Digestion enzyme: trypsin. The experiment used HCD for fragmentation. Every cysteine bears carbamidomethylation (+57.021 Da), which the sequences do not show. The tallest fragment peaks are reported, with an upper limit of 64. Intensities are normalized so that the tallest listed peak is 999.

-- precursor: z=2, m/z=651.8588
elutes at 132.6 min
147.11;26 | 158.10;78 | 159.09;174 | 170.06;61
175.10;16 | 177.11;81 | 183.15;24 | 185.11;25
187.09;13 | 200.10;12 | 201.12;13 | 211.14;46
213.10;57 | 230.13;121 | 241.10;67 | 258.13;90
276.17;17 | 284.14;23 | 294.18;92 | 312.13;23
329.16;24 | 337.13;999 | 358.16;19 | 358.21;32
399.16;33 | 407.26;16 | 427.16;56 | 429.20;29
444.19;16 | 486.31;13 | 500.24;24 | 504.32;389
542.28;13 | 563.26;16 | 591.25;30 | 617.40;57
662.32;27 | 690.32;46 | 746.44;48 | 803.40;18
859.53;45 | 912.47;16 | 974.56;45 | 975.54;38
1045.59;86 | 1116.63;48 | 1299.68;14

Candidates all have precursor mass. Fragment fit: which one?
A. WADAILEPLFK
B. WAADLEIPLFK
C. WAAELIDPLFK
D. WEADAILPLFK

B, which is WAADLEIPLFK. Match counts for b and y ions: 10 for A, 13 for B, 9 for C and 6 for D.

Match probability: 99%
Peak labels: 147.11: y1, 159.09: imm(W), 230.13: a2, 258.13: b2, 276.17: y2-H2O, 294.18: y2, 329.16: b3, 358.16: int(DLE), 358.21: int(PLF), 407.26: y3, 429.20: int(ADLE), 444.19: b4, 486.31: y4-H2O, 504.32: y4, 617.40: y5, 746.44: y6, 859.53: y7, 974.56: y8, 1045.59: y9, 1116.63: y10